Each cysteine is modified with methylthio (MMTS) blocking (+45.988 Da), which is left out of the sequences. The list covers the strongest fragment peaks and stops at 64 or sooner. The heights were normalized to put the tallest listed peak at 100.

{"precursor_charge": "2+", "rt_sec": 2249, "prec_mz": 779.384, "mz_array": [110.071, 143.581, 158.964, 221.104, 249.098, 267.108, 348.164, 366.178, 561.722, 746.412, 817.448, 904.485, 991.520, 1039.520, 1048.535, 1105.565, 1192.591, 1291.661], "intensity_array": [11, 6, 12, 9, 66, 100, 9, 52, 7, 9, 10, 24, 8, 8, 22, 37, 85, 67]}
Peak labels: 746.412 y8, 817.448 y9, 904.485 y10, 991.520 y11, 1048.535 y12, 1105.565 y13, 1192.591 y14, 1291.661 y15, 267.108 b2, 366.178 b3, 249.098 b2-H2O, 348.164 b3-H2O, 110.071 imm(H)
Matches:
* EHVSGGSSAGSASVVAR [confident, 99%]
Molecular formula: C62H104N22O25
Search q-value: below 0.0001
From protein: Urea amidolyase (DUR1,2, P32528)
Residues: 155-171
Stretches of unproven order: E1-H2, G10-R17

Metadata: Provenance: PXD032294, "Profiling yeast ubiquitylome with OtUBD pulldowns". The sample under study is from Saccharomyces cerevisiae. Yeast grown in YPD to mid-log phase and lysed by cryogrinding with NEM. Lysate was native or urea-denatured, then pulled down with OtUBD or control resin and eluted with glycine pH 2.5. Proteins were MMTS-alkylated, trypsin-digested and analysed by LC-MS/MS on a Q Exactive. The protein sample was treated with trypsin for digestion. Source instrument: Q Exactive.